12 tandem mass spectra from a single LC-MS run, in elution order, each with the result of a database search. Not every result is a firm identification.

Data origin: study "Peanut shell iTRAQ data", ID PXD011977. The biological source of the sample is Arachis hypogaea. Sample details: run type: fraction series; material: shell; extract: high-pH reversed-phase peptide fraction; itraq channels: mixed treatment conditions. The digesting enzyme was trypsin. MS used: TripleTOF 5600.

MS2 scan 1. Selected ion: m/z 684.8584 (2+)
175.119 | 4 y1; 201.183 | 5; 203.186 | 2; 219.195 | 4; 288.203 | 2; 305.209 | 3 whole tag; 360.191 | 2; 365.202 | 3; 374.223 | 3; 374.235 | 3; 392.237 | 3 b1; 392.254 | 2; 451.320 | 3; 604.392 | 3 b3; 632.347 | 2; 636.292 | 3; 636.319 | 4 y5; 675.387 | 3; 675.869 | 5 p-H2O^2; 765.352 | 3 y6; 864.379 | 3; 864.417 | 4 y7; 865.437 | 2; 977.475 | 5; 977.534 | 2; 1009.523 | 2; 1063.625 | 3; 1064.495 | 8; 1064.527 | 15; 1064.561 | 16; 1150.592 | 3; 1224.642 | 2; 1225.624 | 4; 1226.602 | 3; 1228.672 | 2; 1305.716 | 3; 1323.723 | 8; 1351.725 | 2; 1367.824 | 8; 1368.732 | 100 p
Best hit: [iTRAQ8plex]-SIVEFENAR
Match confidence: 0.90

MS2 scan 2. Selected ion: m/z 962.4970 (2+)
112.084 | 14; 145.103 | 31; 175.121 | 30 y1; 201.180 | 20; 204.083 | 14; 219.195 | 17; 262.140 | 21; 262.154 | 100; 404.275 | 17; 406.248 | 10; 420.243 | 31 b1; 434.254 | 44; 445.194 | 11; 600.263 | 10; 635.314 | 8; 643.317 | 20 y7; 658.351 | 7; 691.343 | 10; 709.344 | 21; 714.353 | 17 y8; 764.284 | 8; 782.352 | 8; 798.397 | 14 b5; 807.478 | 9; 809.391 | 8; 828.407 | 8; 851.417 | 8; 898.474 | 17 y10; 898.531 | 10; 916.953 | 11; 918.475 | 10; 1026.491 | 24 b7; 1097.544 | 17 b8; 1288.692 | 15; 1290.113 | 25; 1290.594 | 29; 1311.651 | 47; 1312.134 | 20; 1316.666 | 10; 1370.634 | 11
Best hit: [iTRAQ8plex]-DGGTYIDAIAPGGAADR
Match confidence: 0.90

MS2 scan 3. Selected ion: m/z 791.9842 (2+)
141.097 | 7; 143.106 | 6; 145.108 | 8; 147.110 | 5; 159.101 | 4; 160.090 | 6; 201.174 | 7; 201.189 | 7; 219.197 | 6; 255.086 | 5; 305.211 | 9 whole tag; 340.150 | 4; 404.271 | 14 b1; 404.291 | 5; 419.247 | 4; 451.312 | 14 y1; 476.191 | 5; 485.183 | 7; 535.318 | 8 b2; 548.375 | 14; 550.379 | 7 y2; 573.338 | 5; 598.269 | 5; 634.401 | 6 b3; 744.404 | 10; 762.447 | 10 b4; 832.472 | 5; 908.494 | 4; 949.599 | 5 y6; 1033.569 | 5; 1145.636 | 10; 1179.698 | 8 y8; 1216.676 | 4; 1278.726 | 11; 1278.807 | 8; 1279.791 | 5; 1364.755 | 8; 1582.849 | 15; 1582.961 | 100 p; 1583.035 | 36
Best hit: [iTRAQ8plex]-VMVQSLAVK[iTRAQ8plex]
Match confidence: 0.90

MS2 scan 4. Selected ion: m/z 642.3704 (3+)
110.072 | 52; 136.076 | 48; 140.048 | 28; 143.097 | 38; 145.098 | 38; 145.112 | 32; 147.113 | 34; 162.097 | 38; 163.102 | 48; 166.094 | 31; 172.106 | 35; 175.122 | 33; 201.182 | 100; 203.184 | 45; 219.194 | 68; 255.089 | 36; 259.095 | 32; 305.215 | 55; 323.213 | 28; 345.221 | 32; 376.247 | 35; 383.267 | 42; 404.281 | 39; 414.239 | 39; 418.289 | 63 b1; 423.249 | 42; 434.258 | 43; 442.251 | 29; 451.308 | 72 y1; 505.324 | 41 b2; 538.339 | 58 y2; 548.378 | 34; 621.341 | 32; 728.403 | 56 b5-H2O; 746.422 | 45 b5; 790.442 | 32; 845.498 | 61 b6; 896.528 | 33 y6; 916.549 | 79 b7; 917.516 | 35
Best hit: [iTRAQ8plex]-LSPGSVAIASSISK[iTRAQ8plex]
Match confidence: 0.90

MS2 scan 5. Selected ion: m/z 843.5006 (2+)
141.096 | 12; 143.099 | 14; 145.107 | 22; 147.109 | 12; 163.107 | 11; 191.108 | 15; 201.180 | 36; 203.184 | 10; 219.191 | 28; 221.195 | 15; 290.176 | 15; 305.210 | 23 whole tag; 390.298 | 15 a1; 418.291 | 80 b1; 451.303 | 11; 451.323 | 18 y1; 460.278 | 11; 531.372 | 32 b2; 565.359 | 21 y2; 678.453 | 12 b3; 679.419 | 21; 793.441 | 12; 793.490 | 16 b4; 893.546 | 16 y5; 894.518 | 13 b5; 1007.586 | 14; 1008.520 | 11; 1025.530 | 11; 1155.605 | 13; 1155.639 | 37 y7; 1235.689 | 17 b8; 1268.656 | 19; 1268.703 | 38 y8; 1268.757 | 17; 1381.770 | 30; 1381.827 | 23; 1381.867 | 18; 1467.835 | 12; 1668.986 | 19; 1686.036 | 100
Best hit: [iTRAQ8plex]-ILFDTINNK[iTRAQ8plex]
Match confidence: 0.98

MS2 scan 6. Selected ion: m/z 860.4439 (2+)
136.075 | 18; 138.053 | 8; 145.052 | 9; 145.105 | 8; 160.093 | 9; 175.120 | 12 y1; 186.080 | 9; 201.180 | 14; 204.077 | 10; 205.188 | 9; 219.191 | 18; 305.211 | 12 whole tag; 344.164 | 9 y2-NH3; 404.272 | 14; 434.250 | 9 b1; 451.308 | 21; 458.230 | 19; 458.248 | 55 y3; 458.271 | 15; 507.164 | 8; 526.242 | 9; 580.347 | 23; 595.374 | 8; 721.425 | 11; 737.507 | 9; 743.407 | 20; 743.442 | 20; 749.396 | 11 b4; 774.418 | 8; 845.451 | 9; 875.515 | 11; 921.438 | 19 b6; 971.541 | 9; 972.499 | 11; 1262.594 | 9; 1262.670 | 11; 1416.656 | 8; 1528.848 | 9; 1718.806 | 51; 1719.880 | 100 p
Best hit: [iTRAQ8plex]-ELSDGDIIDPWR
Match confidence: 0.90

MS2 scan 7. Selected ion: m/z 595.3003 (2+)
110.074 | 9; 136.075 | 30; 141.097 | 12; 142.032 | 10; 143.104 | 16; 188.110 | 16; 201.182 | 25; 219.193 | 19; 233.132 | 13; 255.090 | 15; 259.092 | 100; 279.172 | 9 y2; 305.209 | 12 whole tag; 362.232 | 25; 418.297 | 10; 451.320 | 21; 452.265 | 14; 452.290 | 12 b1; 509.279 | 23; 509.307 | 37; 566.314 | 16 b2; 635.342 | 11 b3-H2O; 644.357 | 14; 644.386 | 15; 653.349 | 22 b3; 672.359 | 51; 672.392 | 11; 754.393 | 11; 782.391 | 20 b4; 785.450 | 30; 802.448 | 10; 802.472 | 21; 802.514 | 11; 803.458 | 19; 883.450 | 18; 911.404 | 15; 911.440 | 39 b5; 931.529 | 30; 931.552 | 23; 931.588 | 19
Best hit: [iTRAQ8plex]-FNSEELF
Match confidence: 0.95

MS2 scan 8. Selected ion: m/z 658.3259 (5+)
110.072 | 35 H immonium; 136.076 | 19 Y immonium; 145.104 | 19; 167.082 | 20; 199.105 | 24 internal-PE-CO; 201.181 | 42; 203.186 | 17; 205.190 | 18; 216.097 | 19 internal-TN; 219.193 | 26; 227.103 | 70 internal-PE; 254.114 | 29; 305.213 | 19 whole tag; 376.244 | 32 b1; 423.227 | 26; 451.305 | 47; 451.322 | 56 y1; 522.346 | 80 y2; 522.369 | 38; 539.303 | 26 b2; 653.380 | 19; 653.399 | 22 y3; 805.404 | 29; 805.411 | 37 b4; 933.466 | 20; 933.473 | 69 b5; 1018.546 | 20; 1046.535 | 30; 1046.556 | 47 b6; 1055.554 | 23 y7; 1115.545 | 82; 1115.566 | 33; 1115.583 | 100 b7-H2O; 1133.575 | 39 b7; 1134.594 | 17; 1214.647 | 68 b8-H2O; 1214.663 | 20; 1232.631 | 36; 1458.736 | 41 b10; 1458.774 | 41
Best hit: [iTRAQ8plex]-AYHEQLSVPEITNAVFEPSSMMAK[iTRAQ8plex]
Match confidence: 0.90

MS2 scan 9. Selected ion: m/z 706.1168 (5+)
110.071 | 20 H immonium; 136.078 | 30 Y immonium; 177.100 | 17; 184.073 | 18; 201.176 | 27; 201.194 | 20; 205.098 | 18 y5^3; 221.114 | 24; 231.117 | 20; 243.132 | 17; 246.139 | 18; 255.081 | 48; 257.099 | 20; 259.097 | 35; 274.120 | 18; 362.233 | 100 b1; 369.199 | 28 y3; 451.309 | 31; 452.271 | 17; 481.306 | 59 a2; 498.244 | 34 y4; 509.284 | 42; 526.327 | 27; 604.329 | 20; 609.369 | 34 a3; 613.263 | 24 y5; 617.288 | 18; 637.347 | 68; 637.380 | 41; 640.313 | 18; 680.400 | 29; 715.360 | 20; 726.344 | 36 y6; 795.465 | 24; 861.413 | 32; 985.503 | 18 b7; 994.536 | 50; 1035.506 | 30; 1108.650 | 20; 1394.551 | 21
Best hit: [iTRAQ8plex]-GFQFGSGFAGTFLTGSEHNDEFYIDEHGR
Match confidence: 0.60

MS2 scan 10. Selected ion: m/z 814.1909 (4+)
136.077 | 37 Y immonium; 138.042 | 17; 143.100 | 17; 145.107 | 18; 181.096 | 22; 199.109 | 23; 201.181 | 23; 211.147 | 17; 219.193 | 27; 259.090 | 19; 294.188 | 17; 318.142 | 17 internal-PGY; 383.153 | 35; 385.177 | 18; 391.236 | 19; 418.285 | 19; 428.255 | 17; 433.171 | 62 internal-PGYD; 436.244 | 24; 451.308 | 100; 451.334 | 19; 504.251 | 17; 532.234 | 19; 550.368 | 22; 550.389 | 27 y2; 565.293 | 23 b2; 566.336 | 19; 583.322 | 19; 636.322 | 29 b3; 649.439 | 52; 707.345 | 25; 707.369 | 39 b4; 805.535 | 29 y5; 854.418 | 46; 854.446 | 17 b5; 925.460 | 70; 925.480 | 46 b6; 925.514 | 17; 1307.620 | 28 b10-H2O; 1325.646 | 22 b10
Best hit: [iTRAQ8plex]-MEAAFAPTDSPLPTIPGYDVAGVVVK[iTRAQ8plex]
Match confidence: 0.90

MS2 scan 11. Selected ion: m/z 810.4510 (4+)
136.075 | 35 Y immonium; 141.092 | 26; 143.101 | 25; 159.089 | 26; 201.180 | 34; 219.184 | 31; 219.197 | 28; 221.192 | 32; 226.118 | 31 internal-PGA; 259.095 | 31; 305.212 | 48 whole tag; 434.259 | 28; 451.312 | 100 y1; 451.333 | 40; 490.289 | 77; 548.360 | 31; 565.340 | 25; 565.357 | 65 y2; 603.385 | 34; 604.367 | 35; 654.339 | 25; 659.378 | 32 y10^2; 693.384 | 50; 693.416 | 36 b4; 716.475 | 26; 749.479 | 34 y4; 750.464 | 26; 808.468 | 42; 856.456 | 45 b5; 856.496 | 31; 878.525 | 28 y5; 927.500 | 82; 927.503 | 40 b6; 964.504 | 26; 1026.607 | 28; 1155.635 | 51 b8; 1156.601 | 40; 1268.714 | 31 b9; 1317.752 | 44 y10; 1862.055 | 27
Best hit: [iTRAQ8plex]-STSLYAVELINEPLSPGATLEALNK[iTRAQ8plex]
Match confidence: 0.90

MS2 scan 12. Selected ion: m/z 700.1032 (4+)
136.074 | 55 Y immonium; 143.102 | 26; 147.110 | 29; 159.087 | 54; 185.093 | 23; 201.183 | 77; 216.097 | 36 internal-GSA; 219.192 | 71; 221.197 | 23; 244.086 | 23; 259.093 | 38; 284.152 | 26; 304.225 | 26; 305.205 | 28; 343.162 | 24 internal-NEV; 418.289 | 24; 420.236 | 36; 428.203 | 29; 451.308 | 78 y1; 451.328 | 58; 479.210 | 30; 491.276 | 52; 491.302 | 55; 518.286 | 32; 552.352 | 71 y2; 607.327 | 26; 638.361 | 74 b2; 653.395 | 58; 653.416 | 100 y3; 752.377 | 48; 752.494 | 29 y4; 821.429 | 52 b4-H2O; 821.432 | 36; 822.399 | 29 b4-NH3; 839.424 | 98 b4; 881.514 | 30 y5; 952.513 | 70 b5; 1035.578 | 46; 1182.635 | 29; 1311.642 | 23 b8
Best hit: [iTRAQ8plex]-WFNSITEEYGSAINEVTTK[iTRAQ8plex]
Match confidence: 0.90